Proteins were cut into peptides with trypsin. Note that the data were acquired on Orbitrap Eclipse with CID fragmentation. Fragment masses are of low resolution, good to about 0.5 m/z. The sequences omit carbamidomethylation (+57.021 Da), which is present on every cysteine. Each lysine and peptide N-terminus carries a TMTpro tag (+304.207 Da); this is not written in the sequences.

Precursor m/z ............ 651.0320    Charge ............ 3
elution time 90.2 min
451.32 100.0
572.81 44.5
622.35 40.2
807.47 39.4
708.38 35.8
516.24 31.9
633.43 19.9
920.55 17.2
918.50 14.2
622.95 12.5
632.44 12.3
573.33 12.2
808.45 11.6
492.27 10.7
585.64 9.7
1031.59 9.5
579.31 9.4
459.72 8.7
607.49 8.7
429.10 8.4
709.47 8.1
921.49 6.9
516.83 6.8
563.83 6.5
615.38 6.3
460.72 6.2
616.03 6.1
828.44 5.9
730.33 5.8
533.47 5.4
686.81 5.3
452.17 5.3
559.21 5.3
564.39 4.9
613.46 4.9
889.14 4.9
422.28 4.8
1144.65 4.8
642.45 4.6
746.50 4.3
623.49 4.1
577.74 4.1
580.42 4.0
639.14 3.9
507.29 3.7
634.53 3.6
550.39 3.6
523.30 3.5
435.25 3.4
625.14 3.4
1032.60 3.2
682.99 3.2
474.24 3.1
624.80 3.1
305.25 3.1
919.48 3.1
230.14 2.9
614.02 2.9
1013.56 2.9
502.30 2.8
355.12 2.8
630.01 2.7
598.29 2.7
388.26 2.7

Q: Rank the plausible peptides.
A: EVVNDGLLVESGFLR [99%]

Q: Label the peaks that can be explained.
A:
* 435.25 = y(3)
* 492.27 = y(4)
* 579.31 = y(5)
* 708.38 = y(6)
* 807.47 = y(7)
* 920.55 = y(8)
* 533.47 = b(2)
* 632.44 = b(3)
* 746.50 = b(4)
* 918.50 = b(6)
* 459.72 = b(6)^2
* 1031.59 = b(7)
* 516.24 = b(7)^2
* 1144.65 = b(8)
* 572.81 = b(8)^2
* 622.35 = b(9)^2
* 889.14 = b(14)^2
* 1013.56 = b(7)-H2O
* 580.42 = y(5) M+1
* 709.47 = y(6) M+1
* 808.45 = y(7) M+1
* 919.48 = b(6) M+1
* 921.49 = y(8) M+1
* 1032.60 = b(7) M+1

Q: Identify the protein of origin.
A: asparagine synthase (glutamine-hydrolyzing) (KY5_0162c, A0A291Q0G2), residues 583 to 597.